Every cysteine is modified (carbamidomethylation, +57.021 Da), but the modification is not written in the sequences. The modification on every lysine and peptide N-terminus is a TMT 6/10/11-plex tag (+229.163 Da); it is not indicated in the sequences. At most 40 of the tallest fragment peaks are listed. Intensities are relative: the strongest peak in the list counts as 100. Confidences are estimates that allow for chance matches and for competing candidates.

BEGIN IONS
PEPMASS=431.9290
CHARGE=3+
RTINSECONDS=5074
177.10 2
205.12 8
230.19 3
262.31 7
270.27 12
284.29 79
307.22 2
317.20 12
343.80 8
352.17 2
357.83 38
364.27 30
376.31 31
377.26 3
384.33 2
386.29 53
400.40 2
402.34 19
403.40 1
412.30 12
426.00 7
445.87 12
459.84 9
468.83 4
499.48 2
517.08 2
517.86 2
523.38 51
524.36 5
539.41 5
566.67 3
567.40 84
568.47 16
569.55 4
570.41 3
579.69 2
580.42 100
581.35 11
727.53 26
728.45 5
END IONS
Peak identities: y2²⁺ (262.31) | b3²⁺ (284.29) | b1 (317.20) | b4²⁺ (357.83) | y4²⁺ (364.27) | y1 (376.31) | b5²⁺ (386.29) | a2 (402.34) | b2-H2O (412.30) | p-H2O³⁺ (426.00) | b6²⁺ (459.84) | y2 (523.38) | y2+i (524.36) | a3 (539.41) | b3 (567.40) | b3+i (568.47) | y3 (580.42) | y3+i (581.35) | y4 (727.53) | y4+i (728.45)
Ranked matches:
1. SIHFGFK (0.99)
Modifications: only the fixed ones; Chemical formula: C57[13C]8H98N12[15N]2O13; Monoisotopic mass: 1292.7647 Da; Share of listed intensity explained: 88%; Cleavages seen: 5 of 6; Protein match: Cell division control protein 45 homolog (CDC45, O75419); Position in protein: 362-368; Cleavage: one end was not made by the enzyme

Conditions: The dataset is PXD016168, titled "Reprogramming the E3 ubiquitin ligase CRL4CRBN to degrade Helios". Source species: Homo sapiens. Sample details: run type: fraction series; strain: Jurkat; material: cells; health: T-cell acute lymphoblastic leukemia cell line; time: 4 hours; tmt channels: vehicle (DMSO) x3, ALV1 1 µM, ALV2 1 µM; fraction: 23. Digested with trypsin. These are CID spectra acquired on Orbitrap Fusion Lumos. Expect fragment mass errors of up to 0.5 m/z.